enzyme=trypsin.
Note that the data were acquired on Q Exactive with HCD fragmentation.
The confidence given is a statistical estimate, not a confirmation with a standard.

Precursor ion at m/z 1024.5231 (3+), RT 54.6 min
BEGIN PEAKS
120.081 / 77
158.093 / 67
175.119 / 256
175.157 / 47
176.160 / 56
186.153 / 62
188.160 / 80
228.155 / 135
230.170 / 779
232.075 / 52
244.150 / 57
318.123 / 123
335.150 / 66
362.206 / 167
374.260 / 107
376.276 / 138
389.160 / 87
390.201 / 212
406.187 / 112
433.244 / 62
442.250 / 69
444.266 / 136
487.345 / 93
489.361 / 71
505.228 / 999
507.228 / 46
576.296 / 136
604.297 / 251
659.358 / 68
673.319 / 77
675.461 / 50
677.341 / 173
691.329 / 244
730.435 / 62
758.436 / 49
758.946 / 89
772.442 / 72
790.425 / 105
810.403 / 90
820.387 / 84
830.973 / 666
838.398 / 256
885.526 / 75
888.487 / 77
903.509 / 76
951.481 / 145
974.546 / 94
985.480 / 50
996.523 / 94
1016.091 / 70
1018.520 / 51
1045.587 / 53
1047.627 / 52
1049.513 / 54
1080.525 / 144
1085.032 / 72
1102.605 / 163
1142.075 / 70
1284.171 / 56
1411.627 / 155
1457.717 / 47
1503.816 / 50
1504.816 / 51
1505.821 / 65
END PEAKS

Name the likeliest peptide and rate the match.
(tmt)-C(cam)DVSFLESEDGSGK(tmt)GAALITAVAC(cam)R (near certain, 99%)

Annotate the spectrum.
120.081 [immonium F] | 158.093 [y1-NH3] | 175.119 [y1] | 230.170 [cleaved tag] | 232.075 [int. AC(cam)] | 318.123 [y2-NH3] | 335.150 [y2] | 362.206 [a1] | 389.160 [y3-NH3] | 390.201 [b1] | 406.187 [y3] | 505.228 [b2] | 576.296 [y5] | 604.297 [b3] | 673.319 [b4-H2O] | 677.341 [y6] | 691.329 [b4] | 730.435 [y12++] | 758.946 [y13++] | 790.425 [y7] | 810.403 [a5] | 820.387 [b5-H2O] | 830.973 [y15++] | 838.398 [b5] | 888.487 [y16++] | 903.509 [y8] | 951.481 [b6] | 974.546 [y9] | 985.480 [b14++] | 996.523 [y18++] | 1018.520 [p-H2O+++] | 1045.587 [y10] | 1049.513 [b16++] | 1080.525 [b7] | 1085.032 [b17++] | 1102.605 [y11] | 1411.627 [b10]

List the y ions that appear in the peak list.
y1, y2, y3, y5, y6, y7, y8, y9, y10, y11, y12, y13, y15, y16 and y18.

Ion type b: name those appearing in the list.
b1, b2, b3, b4, b5, b6, b7, b10, b14, b16 and b17.